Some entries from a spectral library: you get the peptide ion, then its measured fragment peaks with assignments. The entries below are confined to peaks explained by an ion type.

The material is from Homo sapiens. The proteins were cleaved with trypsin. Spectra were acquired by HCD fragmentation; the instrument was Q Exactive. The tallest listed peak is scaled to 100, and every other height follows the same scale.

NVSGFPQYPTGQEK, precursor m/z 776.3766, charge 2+
101.072 7 imm. Q
102.055 9 imm. E
120.081 31 imm. F
129.103 23 y1-H2O
130.086 12 y1-NH3
136.076 17 imm. Y
147.113 14 y1
186.124 100 a2
199.107 7 int PT
214.119 58 b2
226.118 34 int PQ
258.145 7 y2-H2O
264.132 7 int QY-CO
276.156 4 y2
283.140 4 b3-H2O
292.130 7 int QY
301.150 11 b3
340.161 14 b4-H2O
341.145 4 b4-NH3
358.174 9 b4
384.188 8 int PTGQ
389.182 11 int PQY
461.235 8 y4
477.245 10 a5
505.241 8 b5
513.228 10 int PTGQE
524.259 18 y9 2+
659.335 94 y6
822.401 39 y7
1030.473 4 y9-NH3
1047.513 67 y9
1251.591 4 y11
1338.640 18 y12
Conf.: 0.99

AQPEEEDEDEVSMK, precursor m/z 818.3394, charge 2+
102.055 15 imm. E
104.053 11 imm. M
129.102 33 y1-H2O
130.086 13 y1-NH3
147.113 34 y1
172.108 14 a2
183.076 87 b2-NH3
199.108 84 int PE-CO
200.103 100 b2
227.102 97 int PE
245.076 17 int ED
278.153 21 y2
279.142 13 b3-H2O
297.154 17 b3
356.145 43 int PEE
365.185 63 y3
464.253 27 y4
489.145 11 int EDED
593.296 25 y5
600.216 28 int PEEED
708.322 21 y6
718.790 100 y12 2+
837.367 25 y7
952.390 33 y8
1081.433 28 y9
1192.457 18 y10-H2O
1210.478 69 y10
1339.521 38 y11
1436.572 95 y12
Conf.: 0.99

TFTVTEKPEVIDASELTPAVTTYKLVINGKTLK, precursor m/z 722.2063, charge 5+
102.055 22 imm. E
120.081 34 imm. F
129.102 55 y1-H2O
130.086 6 y1-NH3
136.075 29 imm. Y
141.102 17 int PA-CO
147.113 18 y1
169.097 34 int PA
171.113 7 int AV
173.128 28 int TV-CO
187.071 7 int DA
187.143 7 int LT-CO
197.128 6 int LT-H2O
201.123 20 int TV
215.139 14 int LT
217.081 12 int SE
221.128 100 a2
249.123 48 b2
268.164 16 int PAV
326.169 12 int PEV
332.160 16 b3-H2O
350.171 7 b3
361.242 13 y3
431.223 16 b4-H2O
546.355 6 y5
554.277 5 int PEVID
582.687 33 y16 3+
660.396 10 y6
680.849 10 b12 2+
739.948 12 y13 2+
773.477 15 y7
789.475 16 y14 2+
824.998 15 y15 2+
872.548 13 y8
873.527 96 y16 2+
912.466 10 b25 3+
924.040 18 y17 2+
980.580 6 y18 2+
985.632 14 y9
1086.587 6 y30 3+
1132.573 7 b10
1245.648 6 b11
1478.866 7 y13
Conf.: 0.99